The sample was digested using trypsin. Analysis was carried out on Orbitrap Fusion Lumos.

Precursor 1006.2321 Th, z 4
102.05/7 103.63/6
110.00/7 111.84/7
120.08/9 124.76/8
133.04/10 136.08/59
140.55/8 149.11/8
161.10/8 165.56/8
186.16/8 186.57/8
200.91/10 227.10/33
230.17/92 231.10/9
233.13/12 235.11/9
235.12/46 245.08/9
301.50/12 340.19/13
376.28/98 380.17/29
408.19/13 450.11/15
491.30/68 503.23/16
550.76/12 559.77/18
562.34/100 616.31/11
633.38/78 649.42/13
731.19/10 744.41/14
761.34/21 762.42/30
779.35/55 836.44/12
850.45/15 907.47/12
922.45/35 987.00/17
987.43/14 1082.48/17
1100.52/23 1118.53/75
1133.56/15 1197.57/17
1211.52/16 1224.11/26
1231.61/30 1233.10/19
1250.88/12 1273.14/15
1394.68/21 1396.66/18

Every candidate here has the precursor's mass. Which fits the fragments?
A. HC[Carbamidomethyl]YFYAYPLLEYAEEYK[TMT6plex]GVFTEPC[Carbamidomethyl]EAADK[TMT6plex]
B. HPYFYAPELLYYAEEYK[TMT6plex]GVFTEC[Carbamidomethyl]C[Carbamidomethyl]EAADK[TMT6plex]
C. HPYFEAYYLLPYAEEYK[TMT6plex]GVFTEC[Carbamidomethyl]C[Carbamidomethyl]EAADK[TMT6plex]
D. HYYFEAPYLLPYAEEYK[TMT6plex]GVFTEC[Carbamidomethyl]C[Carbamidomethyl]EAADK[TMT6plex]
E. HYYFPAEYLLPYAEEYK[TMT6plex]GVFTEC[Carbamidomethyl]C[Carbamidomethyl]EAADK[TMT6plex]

Answer: B
Matched ions (b and y): 7 for A, 19 for B, 13 for C, 12 for D and 13 for E.

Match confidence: confident
Peak assignments: 102.05 -> E immonium, 120.08 -> F immonium, 133.04 -> C(cam) immonium, 136.08 -> Y immonium, 227.10 -> int. PE, 230.17 -> cleaved tag, 231.10 -> int. TE, 235.11 -> int. YA, 235.12 -> b2, 340.19 -> int. PEL, 376.28 -> y1, 380.17 -> b3-H2O, 408.19 -> int. PYF, 450.11 -> int. EC[Carbamidomethyl]C[Carbamidomethyl], 491.30 -> y2, 503.23 -> b8 2+, 550.76 -> b9-H2O 2+, 559.77 -> b9 2+, 562.34 -> y3, 616.31 -> b10 2+, 633.38 -> y4, 744.41 -> y5-H2O, 761.34 -> b6-H2O, 762.42 -> y5, 779.35 -> b6, 922.45 -> y6, 987.00 -> y13 2+, 987.43 -> b8-H2O, 1082.48 -> y7, 1100.52 -> b9-H2O, 1118.53 -> b9, 1197.57 -> y16 2+, 1211.52 -> y8, 1224.11 -> b18-NH3 2+, 1231.61 -> b10, 1233.10 -> y17 2+, 1273.14 -> b19-H2O 2+, 1394.68 -> b11